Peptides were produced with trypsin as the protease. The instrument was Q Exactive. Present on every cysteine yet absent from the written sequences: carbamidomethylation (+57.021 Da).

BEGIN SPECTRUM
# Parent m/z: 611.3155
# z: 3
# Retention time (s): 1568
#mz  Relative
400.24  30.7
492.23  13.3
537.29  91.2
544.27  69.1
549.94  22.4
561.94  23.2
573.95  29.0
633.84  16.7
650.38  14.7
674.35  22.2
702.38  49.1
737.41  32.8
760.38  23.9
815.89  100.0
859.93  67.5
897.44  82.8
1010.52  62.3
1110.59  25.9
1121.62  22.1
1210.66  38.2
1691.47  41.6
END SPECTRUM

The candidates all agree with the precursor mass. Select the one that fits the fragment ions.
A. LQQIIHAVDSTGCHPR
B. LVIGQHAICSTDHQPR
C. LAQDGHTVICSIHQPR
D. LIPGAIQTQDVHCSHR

C, peptide LAQDGHTVICSIHQPR.

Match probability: 0.99
Identified fragments:
mz,ion
400.24,y3
537.29,y4
650.38,y5
674.35,y11²⁺
737.41,y6
760.38,y13²⁺
815.89,y14-NH3²⁺
859.93,y15²⁺
897.44,y7
1010.52,y8
1210.66,y10